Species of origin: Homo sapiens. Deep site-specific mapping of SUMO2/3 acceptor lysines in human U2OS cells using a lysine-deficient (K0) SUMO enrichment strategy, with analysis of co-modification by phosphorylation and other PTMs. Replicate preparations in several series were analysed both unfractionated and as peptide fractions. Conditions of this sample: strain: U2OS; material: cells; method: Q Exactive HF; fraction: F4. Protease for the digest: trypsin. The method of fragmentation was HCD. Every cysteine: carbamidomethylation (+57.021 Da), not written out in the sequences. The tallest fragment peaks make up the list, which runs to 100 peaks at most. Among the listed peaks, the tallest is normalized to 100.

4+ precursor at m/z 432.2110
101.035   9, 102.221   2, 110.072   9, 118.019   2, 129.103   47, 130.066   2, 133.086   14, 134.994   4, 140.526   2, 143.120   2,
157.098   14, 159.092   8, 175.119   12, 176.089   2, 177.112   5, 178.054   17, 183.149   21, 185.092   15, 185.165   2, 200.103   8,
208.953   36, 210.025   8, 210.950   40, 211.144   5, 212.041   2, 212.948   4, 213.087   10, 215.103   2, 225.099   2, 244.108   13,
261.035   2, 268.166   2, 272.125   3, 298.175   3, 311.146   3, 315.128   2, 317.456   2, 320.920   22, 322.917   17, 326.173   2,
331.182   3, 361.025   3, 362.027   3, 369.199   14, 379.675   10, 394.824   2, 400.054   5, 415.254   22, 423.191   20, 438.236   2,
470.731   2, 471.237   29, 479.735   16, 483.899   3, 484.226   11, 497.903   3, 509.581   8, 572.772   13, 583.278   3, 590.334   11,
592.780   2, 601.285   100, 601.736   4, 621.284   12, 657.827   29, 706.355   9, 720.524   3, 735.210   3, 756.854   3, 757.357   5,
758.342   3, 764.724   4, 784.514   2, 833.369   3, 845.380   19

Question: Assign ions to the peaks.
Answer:
175.119 y1
369.199 y3
484.226 y4
621.284 y5
311.146 y5++
758.342 y6
379.675 y6++
845.380 y7
423.191 y7++
479.735 y8++
572.772 y9++
601.285 y10++
657.827 y11++
706.355 y12++
471.237 y12+++
509.581 y13+++
101.035 b1
200.103 b2
315.128 b3
470.731 y8-H2O++
183.149 internal-PI-CO
185.092 internal-DP-CO
211.144 internal-PI
213.087 internal-DP
215.103 internal-VD
225.099 internal-SH
244.108 internal-GW
268.166 internal-PIG
326.173 internal-DPI
110.072 imm(H)
159.092 imm(W)

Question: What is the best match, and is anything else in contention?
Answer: (carb)-GVDPIGWISHHDGHR
Reliability: 99%
Lower-ranked matches: none

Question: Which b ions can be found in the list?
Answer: b1, b2 and b3.

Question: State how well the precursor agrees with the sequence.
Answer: The m/z should be 432.2106 in theory, so the error is +1.0 ppm.

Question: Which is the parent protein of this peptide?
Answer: Zinc finger protein 226 (ZNF226, Q9NYT6), residues 202 to 216.